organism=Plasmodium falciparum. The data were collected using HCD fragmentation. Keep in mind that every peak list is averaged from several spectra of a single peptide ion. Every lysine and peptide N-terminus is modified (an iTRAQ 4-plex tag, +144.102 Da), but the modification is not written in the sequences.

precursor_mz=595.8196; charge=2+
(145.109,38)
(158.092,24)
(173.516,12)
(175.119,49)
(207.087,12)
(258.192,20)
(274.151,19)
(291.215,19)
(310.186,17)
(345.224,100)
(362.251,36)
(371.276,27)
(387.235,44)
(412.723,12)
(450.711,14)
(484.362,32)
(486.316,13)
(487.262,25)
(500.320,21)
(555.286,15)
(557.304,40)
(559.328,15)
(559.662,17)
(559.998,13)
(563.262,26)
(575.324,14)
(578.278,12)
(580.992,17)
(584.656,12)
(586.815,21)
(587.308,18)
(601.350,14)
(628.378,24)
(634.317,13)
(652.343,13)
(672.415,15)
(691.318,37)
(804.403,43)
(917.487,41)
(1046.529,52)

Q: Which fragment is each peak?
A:
whole tag 145.109
y(1)-NH3 158.092
y(1) 175.119
b(1) 274.151
b(2) 387.235
b(3) 500.320
y(4) 563.262
p-H2O++ 586.815
p-NH3++ 587.308
b(4) 628.378
y(5) 691.318
y(6) 804.403
y(7) 917.487

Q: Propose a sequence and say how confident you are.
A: ELLQQMER (prob. 99%)

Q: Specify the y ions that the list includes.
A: y1, y4, y5, y6 and y7.

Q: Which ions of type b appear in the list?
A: b1, b2, b3 and b4.